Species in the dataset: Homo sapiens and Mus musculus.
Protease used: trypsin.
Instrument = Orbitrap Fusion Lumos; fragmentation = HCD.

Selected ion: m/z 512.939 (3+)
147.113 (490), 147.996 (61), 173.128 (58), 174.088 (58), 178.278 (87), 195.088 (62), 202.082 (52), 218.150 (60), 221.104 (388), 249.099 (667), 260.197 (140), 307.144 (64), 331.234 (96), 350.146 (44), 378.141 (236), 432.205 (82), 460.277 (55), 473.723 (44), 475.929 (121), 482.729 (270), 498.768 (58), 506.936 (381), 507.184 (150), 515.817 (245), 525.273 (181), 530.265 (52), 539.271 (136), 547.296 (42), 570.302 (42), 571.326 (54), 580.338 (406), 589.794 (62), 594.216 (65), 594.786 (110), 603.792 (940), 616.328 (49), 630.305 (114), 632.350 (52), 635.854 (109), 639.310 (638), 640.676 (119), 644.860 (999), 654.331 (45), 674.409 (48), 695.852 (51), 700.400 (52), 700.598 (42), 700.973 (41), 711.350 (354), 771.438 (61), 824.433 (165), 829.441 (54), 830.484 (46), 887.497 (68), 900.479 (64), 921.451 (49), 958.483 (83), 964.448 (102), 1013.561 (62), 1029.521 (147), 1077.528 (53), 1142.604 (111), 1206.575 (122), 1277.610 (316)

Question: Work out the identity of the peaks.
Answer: 644.86 y11 2+; 603.79 b10 2+; 249.10 b2; 639.31 b11 2+; 147.11 y1; 580.34 y10 2+; 221.10 a2; 506.94 p-H2O 3+; 1277.61 b11; 482.73 b8 2+; 515.82 y9 2+; 378.14 b3; 507.18 b4; 260.20 y2; 539.27 b9 2+; 1206.58 b10; 475.93 y12 3+; 630.31 b11-H2O 2+; 594.79 b10-H2O 2+; 635.85 y11-H2O 2+; 964.45 b8; 331.23 y3; 432.21 b7 2+; 594.22 b5; 460.28 y4; 1077.53 b9; 530.27 b9-H2O 2+; 695.85 b12 2+; 674.41 y6; 350.15 a3; 473.72 b8-H2O 2+

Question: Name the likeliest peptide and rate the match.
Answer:
1. (-17.03)-QHEESLRTIEALK - 0.99